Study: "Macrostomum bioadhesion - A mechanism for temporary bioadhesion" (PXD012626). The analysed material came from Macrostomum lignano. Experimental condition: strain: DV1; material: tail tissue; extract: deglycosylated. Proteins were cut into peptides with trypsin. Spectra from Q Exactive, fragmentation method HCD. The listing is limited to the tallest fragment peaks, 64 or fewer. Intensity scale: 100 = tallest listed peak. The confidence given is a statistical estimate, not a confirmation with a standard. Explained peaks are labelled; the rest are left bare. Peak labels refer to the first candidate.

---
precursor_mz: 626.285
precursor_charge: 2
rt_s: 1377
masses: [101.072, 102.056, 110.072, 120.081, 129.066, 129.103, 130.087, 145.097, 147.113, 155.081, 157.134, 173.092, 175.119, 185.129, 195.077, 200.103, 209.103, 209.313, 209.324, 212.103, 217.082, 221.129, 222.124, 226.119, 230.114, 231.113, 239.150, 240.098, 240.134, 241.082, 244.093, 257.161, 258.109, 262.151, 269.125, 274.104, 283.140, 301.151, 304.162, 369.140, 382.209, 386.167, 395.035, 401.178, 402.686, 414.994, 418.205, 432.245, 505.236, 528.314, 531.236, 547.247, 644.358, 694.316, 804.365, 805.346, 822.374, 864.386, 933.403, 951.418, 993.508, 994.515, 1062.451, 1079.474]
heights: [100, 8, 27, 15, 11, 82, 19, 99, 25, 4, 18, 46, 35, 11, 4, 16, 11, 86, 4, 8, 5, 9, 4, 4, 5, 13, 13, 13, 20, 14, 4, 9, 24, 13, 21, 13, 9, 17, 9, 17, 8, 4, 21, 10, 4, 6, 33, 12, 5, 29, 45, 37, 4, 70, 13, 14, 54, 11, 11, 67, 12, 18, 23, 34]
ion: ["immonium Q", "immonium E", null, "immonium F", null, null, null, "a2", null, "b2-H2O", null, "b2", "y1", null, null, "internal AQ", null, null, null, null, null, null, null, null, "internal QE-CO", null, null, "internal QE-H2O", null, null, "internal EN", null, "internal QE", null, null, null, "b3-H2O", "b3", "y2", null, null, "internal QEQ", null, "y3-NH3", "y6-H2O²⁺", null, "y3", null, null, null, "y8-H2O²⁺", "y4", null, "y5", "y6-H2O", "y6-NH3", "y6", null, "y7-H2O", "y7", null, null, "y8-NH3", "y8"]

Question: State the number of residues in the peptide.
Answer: It has 10 residues.

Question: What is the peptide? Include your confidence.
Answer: TAQEQFENER, probability 99%